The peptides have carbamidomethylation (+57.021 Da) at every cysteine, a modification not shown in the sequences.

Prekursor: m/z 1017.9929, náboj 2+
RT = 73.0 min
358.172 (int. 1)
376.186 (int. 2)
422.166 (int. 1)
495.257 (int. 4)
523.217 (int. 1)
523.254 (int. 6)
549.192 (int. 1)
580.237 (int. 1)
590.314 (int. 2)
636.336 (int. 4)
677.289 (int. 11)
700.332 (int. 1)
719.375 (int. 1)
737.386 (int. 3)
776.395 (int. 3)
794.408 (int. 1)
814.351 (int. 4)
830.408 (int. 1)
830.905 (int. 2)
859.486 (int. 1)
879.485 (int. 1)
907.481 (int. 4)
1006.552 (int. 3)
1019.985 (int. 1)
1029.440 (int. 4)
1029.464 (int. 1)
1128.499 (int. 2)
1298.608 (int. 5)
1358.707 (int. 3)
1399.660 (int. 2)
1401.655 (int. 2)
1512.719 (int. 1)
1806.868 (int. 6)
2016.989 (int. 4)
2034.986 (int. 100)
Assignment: EVFFLTGIVSQHPGTDCK (confidence 99%)
Explained intensity: 92%
Bonds covered: 13 of 17
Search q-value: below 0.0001
Source protein: Venom prothrombin activator porpharin-D-like (LOC113046773, A0A6P6JV63)
Neutral mass: 2033.971 Da
Residues whose order the peaks leave open: E1-V2, S10-Q11, D16-K18
Peak assignments:
358.172 (int. 1) (b3-H2O)
376.186 (int. 2) (b3)
422.166 (int. 1) (y3)
495.257 (int. 4) (a4)
523.217 (int. 1) (y4)
523.254 (int. 6) (b4)
549.192 (int. 1) (none)
580.237 (int. 1) (y5)
590.314 (int. 2) (none)
636.336 (int. 4) (b5)
677.289 (int. 11) (y6)
700.332 (int. 1) (y13++)
719.375 (int. 1) (b6-H2O)
737.386 (int. 3) (b6)
776.395 (int. 3) (b7-H2O)
794.408 (int. 1) (b7)
814.351 (int. 4) (y7)
830.408 (int. 1) (y15++)
830.905 (int. 2) (y15++ isotope)
859.486 (int. 1) (none)
879.485 (int. 1) (none)
907.481 (int. 4) (b8)
1006.552 (int. 3) (b9)
1019.985 (int. 1) (none)
1029.440 (int. 4) (y9)
1029.464 (int. 1) (none)
1128.499 (int. 2) (y10)
1298.608 (int. 5) (y12)
1358.707 (int. 3) (b12)
1399.660 (int. 2) (y13)
1401.655 (int. 2) (none)
1512.719 (int. 1) (y14)
1806.868 (int. 6) (y16)
2016.989 (int. 4) (none)
2034.986 (int. 100) (parent)

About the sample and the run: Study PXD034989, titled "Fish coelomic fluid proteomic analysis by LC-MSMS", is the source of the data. Proteolysis was carried out with trypsin. The mass spectrometer was timsTOF Pro.